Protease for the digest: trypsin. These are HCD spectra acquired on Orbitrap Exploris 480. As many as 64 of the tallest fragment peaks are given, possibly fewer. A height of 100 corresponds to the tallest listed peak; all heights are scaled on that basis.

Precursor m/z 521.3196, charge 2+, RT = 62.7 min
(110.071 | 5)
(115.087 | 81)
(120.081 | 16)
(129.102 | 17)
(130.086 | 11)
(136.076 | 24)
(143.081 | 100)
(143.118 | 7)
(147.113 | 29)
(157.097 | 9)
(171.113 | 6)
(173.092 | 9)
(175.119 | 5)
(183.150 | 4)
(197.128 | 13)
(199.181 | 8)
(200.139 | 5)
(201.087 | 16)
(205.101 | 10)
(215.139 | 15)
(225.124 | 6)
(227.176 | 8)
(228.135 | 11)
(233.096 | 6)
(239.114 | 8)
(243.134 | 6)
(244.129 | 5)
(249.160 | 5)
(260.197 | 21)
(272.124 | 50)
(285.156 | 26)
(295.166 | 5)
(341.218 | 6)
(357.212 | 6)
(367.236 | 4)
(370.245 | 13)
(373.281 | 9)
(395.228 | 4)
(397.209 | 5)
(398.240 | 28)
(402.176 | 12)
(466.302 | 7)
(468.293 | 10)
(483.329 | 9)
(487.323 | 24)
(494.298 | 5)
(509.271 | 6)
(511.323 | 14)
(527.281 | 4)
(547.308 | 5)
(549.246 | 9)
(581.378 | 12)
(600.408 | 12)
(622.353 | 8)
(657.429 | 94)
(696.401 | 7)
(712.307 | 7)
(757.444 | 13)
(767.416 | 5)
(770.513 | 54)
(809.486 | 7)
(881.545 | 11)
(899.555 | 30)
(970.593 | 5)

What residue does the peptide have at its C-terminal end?
Lysine, symbol K.

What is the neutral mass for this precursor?
With 1.00728 as the proton mass, (m/z − 1.00728) × 2 = 1040.625 Da.

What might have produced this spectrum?
* AAELGLNILK	firm

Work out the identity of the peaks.
a2 at 115.09; y1-H2O at 129.10; y1-NH3 at 130.09; b2 at 143.08; LG-CO internal at 143.12; y1 at 147.11; LG internal at 171.11; AE-CO internal at 173.09; IL-CO internal at 199.18; LN-CO internal at 200.14; AE internal at 201.09; EL-CO internal at 215.14; EL-H2O internal at 225.12; IL internal at 227.18; LN internal at 228.14; EL internal at 243.13; a3 at 244.13; y2 at 260.20; b3 at 272.12; GLN internal at 285.16; LNI internal at 341.22; y3 at 373.28; LGLN internal at 398.24; y4 at 487.32; y5 at 600.41; y6 at 657.43; y7 at 770.51; y8-H2O at 881.55; y8 at 899.56; y9 at 970.59
Further peaks fit a co-eluting peptide: TMIDLPVPR/2 at m/z 521.29, with y1 at 175.12; b2 at 233.10; y4 at 468.29; y5 at 581.38; y6 at 696.40; y7 at 809.49